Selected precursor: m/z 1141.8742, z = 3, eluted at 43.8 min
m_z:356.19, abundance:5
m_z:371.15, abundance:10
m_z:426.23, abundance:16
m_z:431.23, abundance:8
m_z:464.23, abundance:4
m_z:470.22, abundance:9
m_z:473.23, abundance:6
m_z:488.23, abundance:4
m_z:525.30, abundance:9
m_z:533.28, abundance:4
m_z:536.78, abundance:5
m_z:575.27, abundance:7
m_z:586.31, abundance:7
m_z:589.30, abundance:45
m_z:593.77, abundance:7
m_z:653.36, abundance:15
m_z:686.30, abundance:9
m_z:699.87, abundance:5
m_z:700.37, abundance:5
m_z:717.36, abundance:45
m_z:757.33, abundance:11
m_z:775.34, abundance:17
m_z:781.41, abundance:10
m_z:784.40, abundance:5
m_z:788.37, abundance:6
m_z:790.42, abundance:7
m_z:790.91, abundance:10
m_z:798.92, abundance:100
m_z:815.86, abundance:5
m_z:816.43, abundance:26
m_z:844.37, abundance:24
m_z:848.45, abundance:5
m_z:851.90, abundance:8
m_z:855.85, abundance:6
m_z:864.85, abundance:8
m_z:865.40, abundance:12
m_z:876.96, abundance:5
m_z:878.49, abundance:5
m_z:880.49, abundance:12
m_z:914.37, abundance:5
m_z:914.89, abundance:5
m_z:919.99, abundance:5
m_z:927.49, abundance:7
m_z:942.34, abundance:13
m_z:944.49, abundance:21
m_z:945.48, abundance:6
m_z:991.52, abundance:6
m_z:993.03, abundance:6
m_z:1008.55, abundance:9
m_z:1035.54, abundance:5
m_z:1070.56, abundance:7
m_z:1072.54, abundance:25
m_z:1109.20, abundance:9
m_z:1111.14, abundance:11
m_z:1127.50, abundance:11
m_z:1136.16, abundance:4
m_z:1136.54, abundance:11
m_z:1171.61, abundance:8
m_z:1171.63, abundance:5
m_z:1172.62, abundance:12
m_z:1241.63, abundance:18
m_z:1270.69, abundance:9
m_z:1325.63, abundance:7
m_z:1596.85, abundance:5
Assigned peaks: 431.23 [y3 +QQR], 589.30 [y5 +GT], 717.36 [y6 +Q], 816.43 [y7 +V], 944.49 [y8 +Q], 1072.54 [y9 +Q], 536.78 [y9++], 1171.61 [y10 +V], 586.31 [y10++], 1270.69 [y11 +V], 699.87 [y12++ +Q], 1596.85 [y14 +PT], 798.92 [y14++], 848.45 [y15++ +V], 876.96 [y16++ +G], 927.49 [y17++ +T], 991.52 [y18++ +Q], 1070.56 [y20++ +AS], 1241.63 [y24++], 488.23 [b5], 575.27 [b6 +S], 775.34 [b8 +EA], 942.34 [b9 +S(+79.97)], 464.23 [y8-NH3++], 790.42 [y14-NH3++], 371.15 [b4-H2O], 470.22 [b5-H2O], 686.30 [b7-H2O], 757.33 [b8-H2O], 844.37 [b9-H3PO4], 1109.20 [precursor-H3PO4+++], 356.19 [int VQQ], 426.23 [int VPTQ], 525.30 [int PTQVV], 653.36 [int PTQVVQ], 700.37 [y12++ iso1]
Matches:
#1 ASETVSEAS(+79.97)PGSTASQTGVPTQVVQQVQGTQQR, 98%
PTMs: phosphorylation on S9
Molecular formula: C136H228N43O58P
Calculated monoisotopic mass: 3422.5951 Da
Error: +1.7 ppm
Protein: MHC class II regulatory factor RFX1 (RFX1, P22670)
Position in protein: 112-144
Measured neutral mass: 3422.601 Da
Order taken from the database: A1-V5, E7-A8, P10-T13, A14-S15, P20-T21, G29-T30, Q31-R33

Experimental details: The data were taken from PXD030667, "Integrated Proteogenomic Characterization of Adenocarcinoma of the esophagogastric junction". Source organism: Homo sapiens. Proteogenomic study of adenocarcinoma of the esophagogastric junction (AEG), profiling the proteome and phosphoproteome of tumor tissues and paired normal adjacent tissues from 103 untreated patients. Tumor versus normal differences and proteomic subtypes of tumors were examined. Protein digestion was performed with trypsin. The peptides were measured on autoflex.